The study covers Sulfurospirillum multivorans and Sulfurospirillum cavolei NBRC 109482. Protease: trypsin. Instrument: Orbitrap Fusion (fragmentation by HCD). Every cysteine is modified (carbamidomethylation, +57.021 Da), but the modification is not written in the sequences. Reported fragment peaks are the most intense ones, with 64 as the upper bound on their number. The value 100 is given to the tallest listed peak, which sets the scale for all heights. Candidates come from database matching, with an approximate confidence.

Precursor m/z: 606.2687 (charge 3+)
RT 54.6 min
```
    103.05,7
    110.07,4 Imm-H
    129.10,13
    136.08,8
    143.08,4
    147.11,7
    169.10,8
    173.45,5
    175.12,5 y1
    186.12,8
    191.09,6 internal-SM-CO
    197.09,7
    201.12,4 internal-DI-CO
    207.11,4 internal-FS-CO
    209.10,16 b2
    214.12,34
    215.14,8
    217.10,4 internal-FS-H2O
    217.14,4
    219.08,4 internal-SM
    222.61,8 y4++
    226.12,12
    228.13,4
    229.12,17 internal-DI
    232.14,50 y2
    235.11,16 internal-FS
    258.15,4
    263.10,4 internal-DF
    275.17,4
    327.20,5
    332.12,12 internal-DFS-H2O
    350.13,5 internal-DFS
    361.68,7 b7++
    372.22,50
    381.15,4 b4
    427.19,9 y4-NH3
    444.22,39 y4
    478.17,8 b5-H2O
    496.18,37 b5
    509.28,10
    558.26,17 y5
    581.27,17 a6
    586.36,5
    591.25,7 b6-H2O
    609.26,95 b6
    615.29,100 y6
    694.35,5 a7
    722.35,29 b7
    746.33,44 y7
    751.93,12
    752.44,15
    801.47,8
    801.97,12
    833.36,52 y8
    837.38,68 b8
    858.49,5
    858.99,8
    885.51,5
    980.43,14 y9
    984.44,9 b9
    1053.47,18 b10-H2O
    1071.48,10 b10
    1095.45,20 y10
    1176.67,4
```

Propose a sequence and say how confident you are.
HAGDDIIDFSMGNPDGR, confident
Probable co-eluting peptide: VNVGGLVYKDAITIPQK/3 at m/z 605.69, with y1 147.11, b2 214.12, y2 275.17, y3 372.22, y5 586.36, y8 885.51, y10 1176.67